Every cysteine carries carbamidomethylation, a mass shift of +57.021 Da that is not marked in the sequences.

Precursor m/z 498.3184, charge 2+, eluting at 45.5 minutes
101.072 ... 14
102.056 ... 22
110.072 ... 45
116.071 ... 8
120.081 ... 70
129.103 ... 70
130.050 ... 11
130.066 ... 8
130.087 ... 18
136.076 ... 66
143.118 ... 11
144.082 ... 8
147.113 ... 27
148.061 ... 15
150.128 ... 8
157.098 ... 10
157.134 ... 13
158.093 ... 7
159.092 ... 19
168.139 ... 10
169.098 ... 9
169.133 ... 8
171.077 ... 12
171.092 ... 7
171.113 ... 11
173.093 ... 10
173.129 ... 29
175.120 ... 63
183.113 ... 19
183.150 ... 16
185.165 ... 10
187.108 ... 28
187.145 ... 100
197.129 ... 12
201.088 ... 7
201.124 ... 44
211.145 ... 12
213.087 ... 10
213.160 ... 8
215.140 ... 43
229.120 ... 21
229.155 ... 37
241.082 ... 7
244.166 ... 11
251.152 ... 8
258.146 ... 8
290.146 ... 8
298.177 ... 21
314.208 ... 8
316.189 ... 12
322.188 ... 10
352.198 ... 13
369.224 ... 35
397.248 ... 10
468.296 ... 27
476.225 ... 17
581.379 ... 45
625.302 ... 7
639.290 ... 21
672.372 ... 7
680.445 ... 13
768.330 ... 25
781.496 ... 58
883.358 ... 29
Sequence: TITVLVPPR 0.99
Theoretical neutral mass: 994.6175 Da
Error: +4.7 ppm
Share of listed intensity explained: 34%
Backbone bonds with an ion: 6 of 8
Taxon: Homo sapiens
Residues the ladder does not order: T1-I2
Ion assignments: 187.145 a2, 175.120 y1, 781.496 y7, 581.379 y5, 215.140 b2, 369.224 y3, 468.296 y4, 298.177 b3-H2O, 680.445 y6, 352.198 y3-NH3, 316.189 b3, 197.129 b2-H2O, 397.248 b4-H2O, 314.208 int(ITV), 158.093 y1-NH3

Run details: The sample was taken from Homo sapiens. The sample was digested using trypsin. Fragmentation by HCD; spectra measured on Q Exactive.